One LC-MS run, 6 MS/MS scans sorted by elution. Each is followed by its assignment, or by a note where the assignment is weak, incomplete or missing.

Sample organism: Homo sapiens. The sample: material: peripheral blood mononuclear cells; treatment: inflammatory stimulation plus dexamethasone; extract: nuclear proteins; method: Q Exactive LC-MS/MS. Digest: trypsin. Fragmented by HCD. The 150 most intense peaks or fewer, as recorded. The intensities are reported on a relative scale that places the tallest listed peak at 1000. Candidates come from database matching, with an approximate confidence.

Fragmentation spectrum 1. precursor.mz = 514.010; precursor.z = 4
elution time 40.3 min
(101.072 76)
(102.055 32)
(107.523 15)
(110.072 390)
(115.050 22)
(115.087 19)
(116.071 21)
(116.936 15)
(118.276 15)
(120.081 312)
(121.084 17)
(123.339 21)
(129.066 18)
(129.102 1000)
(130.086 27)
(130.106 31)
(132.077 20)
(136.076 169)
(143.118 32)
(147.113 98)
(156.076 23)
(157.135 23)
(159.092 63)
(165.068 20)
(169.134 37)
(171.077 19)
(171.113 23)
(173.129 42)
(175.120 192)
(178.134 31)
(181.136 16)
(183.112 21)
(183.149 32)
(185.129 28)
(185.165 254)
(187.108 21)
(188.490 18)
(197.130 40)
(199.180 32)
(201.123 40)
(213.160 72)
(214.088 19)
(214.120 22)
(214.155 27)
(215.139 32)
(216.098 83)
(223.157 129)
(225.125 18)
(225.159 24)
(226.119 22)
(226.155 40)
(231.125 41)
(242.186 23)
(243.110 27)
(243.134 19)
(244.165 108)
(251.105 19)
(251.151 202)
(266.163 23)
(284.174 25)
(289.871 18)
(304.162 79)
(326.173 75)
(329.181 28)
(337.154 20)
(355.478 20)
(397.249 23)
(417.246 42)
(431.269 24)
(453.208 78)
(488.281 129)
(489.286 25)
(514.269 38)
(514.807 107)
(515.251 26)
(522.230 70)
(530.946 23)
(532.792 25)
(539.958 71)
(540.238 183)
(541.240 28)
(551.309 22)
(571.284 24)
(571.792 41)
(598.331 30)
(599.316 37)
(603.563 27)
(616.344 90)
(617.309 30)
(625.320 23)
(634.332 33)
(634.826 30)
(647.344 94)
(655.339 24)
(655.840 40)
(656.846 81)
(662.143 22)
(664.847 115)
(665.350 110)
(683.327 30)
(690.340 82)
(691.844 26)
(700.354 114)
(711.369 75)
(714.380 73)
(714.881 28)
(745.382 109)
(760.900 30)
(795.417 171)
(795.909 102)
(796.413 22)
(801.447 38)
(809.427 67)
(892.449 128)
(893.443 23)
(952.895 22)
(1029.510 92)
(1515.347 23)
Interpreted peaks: 175.120: y(1) | 304.162: y(2) | 417.246: y(3) | 488.281: y(4) | 616.344: y(5) | 745.382: y(6) | 892.449: y(7) | 1029.510: y(8) | 700.354: y(11)(2+) | 251.151: b(2) | 453.208: b(4) | 540.238: b(5) | 598.331: y(5)-H2O | 599.316: y(5)-NH3 | 634.332: y(10)-H2O(2+) | 691.844: y(11)-NH3(2+) | 522.230: b(5)-H2O | 571.792: b(10)-H2O(2+) | 223.157: a(2) | 101.072: Imm-Q | 102.055: Imm-E | 110.072: Imm-H | 120.081: Imm-F | 121.084: Imm-F iso1 | 489.286: y(4) iso1 | 541.240: b(5) iso1
Candidate sequences:
* HLSDSINQKHFEQAIER at M+1 (80%)
* HLSDSIN[Deamidated]QKHFEQAIER (5%)
The extra dalton could be deamidation or an isotope peak.
Taxon: Homo sapiens; Observed mass: 2052.011 Da (M+1 peak)

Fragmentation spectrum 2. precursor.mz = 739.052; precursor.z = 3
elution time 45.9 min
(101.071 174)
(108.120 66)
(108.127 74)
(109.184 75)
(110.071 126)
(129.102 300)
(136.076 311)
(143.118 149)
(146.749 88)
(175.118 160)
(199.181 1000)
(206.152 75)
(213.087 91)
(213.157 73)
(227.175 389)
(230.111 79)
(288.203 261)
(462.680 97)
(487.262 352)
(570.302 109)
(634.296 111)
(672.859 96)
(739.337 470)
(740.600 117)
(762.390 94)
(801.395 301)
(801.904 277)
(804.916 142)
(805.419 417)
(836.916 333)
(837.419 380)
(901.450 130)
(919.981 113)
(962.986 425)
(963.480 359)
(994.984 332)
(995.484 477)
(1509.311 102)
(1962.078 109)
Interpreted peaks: 175.118: y(1) | 487.262: y(4) | 634.296: y(5) | 762.390: y(6) | 801.395: y(14)(2+) | 836.916: y(15)(2+) | 994.984: y(18)(2+) | 227.175: b(2) | 804.916: y(15)-CH4SO(2+) | 962.986: y(18)-CH4SO(2+) | 199.181: a(2) | 213.157: internal VL | 230.111: internal TQ | 101.071: Imm-Q | 801.904: y(14)(2+) iso1 | 837.419: y(15)(2+) iso1 | 963.480: y(18)-CH4SO(2+) iso1 | 995.484: y(18)(2+) iso1
Candidate sequences:
* LLSTQAEESQGPVLKM[Oxidation]PSQR (90%)
Monoisotopic mass: 2214.1314 Da; Taxon: Homo sapiens; Observed mass: 2214.134 Da

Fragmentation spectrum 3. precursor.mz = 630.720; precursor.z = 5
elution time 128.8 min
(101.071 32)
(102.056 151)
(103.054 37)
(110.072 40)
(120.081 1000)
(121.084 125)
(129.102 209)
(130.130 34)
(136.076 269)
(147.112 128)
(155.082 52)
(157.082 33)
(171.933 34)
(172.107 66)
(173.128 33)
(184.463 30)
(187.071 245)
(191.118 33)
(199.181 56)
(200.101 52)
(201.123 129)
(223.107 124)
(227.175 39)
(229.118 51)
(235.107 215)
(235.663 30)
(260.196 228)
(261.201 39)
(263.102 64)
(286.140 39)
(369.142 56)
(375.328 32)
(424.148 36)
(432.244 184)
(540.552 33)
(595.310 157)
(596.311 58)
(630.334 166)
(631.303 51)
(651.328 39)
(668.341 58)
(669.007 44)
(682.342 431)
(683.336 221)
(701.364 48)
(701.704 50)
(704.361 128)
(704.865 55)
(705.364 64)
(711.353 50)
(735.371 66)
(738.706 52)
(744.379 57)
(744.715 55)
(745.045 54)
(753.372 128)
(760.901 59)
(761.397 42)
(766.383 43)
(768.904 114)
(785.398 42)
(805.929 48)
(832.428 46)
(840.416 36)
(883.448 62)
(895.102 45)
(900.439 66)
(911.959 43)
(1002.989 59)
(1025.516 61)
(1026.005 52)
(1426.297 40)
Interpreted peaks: 147.112: y(1) | 260.196: y(2) | 432.244: y(4) | 595.310: y(5) | 682.342: y(6) | 753.372: y(7) | 900.439: y(8) | 200.101: b(2) | 129.102: y(1)-H2O | 735.371: y(7)-H2O | 369.142: b(4)-NH3 | 101.071: a(1) | 172.107: a(2) | 173.128: internal VT-CO | 187.071: internal GE | 201.123: internal VT | 229.118: internal EV | 286.140: internal GEV | 102.056: Imm-E | 110.072: Imm-H | 120.081: Imm-F | 136.076: Imm-Y | 121.084: Imm-F iso1 | 261.201: y(2) iso1 | 596.311: y(5) iso1
Candidate sequences:
* QAGEVTFADAHRPKLNEGVVEFASYGDLK at M+1 (85%)
Monoisotopic mass: 3147.5625 Da; Taxon: Homo sapiens; Observed mass: 3148.564 Da (M+1 peak)

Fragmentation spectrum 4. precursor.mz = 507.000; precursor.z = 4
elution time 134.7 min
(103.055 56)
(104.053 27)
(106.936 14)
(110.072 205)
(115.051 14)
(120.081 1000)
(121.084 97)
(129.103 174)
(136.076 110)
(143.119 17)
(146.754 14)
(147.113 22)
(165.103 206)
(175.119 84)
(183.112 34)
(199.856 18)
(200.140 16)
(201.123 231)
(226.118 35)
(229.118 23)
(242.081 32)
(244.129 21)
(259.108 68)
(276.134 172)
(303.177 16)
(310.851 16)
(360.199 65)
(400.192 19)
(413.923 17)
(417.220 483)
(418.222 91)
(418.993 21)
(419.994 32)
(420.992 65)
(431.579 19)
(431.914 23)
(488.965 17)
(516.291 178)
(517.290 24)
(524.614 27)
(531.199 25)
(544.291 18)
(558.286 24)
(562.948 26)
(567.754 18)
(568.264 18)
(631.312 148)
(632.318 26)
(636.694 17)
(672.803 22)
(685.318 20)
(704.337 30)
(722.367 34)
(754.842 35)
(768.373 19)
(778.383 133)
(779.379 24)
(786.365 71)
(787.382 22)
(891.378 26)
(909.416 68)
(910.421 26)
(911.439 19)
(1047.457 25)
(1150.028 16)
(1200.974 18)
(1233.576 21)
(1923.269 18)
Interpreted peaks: 175.119: y(1) | 303.177: y(2) | 360.199: y(3) | 417.220: y(4) | 516.291: y(5) | 631.312: y(6) | 778.383: y(7) | 909.416: y(8) | 276.134: b(2) | 558.286: b(9)(2+) | 400.192: y(4)-NH3 | 259.108: b(2)-NH3 | 115.051: internal GG | 244.129: internal DK | 531.199: internal HMFD | 104.053: Imm-M | 110.072: Imm-H | 120.081: Imm-F | 121.084: Imm-F iso1 | 418.222: y(4) iso1 | 517.290: y(5) iso1 | 632.318: y(6) iso1 | 910.421: y(8) iso1
Candidate sequences:
* FQVDKVNFHMFDVGGQR at M+1 (80%)
* FQVDKVN[Deamidated]FHMFDVGGQR (10%)
The extra dalton could be deamidation or an isotope peak.
Observed mass: 2023.971 Da (M+1 peak)

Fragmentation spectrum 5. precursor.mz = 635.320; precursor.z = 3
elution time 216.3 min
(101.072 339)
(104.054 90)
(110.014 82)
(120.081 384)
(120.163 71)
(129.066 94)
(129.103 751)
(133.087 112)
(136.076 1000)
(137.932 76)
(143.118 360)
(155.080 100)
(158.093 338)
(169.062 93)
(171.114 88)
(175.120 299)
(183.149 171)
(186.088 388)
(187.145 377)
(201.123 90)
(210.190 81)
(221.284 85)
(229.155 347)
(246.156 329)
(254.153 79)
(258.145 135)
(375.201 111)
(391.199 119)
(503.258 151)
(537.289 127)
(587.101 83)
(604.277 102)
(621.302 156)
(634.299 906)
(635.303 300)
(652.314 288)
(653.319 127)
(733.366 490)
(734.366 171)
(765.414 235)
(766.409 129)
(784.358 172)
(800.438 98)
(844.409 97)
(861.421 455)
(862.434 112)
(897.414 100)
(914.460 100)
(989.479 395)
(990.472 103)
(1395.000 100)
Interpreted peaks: 175.120: y(1) | 246.156: y(2) | 375.201: y(3) | 503.258: y(4) | 733.366: y(6) | 861.421: y(7) | 989.479: y(8) | 186.088: b(2) | 914.460: b(9) | 844.409: y(7)-NH3 | 169.062: b(2)-NH3 | 621.302: b(7)-NH3 | 784.358: b(8)-NH3 | 158.093: a(2) | 129.066: internal AG | 155.080: internal GP | 391.199: internal NYL | 101.072: Imm-Q | 104.054: Imm-M | 136.076: Imm-Y | 734.366: y(6) iso1
Candidate sequences:
* NAGPIANYLQQVMQEAR at M+1 (85%)
Monoisotopic mass: 1901.9418 Da; Taxon: Homo sapiens; Observed mass: 1902.938 Da (M+1 peak)

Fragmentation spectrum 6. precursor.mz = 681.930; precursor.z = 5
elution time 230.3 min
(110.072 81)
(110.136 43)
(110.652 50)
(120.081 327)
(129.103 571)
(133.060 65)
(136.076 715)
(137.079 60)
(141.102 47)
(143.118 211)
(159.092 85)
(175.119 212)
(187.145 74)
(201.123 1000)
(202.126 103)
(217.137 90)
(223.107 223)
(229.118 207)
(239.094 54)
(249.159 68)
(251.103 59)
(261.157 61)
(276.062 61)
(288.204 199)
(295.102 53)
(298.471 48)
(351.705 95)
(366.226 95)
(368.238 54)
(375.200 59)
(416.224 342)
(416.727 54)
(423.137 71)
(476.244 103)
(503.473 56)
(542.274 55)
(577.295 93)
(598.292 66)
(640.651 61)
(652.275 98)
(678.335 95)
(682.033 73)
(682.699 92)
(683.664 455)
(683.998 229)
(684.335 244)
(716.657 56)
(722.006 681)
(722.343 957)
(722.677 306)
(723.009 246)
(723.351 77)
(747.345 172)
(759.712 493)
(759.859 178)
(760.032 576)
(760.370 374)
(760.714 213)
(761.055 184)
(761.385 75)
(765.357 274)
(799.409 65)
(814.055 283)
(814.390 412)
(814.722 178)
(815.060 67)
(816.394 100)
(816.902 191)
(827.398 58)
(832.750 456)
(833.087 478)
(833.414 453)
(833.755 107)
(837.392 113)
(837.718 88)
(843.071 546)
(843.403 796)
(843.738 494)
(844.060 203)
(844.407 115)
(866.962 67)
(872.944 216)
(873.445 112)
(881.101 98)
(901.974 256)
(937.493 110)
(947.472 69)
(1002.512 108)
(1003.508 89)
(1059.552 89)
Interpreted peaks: 175.119: y(1) | 351.705: y(6)(2+) | 416.224: y(7)(2+) | 542.274: y(9)(2+) | 760.032: y(18)(3+) | 881.101: y(21)(3+) | 276.062: b(2) | 423.137: b(3) | 652.275: b(5) | 765.357: b(6) | 747.345: b(6)-H2O | 947.472: b(8)-H2O | 678.335: precursor-H2O(5+) | 110.072: Imm-H | 120.081: Imm-F | 136.076: Imm-Y | 137.079: Imm-Y iso1 | 416.727: y(7)(2+) iso1 | 760.370: y(18)(3+) iso1
Candidate sequences:
* DC[Carbamidomethyl]FKTIISYIDEQ[Deamidated]FERYLHDESGLNRR (65%)
* DC[Carbamidomethyl]FKTIISYIDEQFERYLHDESGLNRR at M+1 (20%)
Taxon: Homo sapiens; Observed mass: 3404.614 Da